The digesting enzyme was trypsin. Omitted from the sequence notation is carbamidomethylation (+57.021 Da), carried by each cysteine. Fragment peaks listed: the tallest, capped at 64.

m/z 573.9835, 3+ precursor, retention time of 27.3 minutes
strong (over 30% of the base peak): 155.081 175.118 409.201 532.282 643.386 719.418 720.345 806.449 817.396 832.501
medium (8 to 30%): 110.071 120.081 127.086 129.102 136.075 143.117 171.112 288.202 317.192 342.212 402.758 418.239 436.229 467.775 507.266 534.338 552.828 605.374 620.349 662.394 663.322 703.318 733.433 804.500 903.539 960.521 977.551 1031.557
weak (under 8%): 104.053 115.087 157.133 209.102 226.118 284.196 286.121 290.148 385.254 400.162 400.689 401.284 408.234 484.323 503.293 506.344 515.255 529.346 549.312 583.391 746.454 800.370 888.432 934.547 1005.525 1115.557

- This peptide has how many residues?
  18 amino acid residues.

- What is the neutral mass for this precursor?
  In daltons, 1718.929, from (m/z − 1.00728) × 3.

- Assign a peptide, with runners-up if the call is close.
  VAIIHAGGLAPGMNTAAR
Estimated probability: 99%

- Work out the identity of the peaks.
  - y8, 817.396
- y7, 720.345
- y8++, 409.201
- b9, 832.501
- b8, 719.418
- y5, 532.282
- y1, 175.118
- int. PG, 155.081
- a2, 143.117
- b2, 171.112
- y6, 663.322
- b10, 903.539
- b6, 605.374
- int. PG-CO, 127.086
- y4, 418.239
- b5, 534.338
- imm H, 110.071
- y3, 317.192
- b7, 662.394
- y7-NH3, 703.318
- b3, 284.196
- imm M, 104.053
- int. HA, 209.102
- y9, 888.432
- y8-NH3, 800.370
- y5-NH3, 515.255
- a5, 506.344
- y12, 1115.557
- y8-NH3++, 400.689
- int. PGMN, 400.162
- int. PGM, 286.121
- int. APG, 226.118

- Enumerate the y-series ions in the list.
  y1, y3, y4, y5, y6, y7, y8, y9 and y12.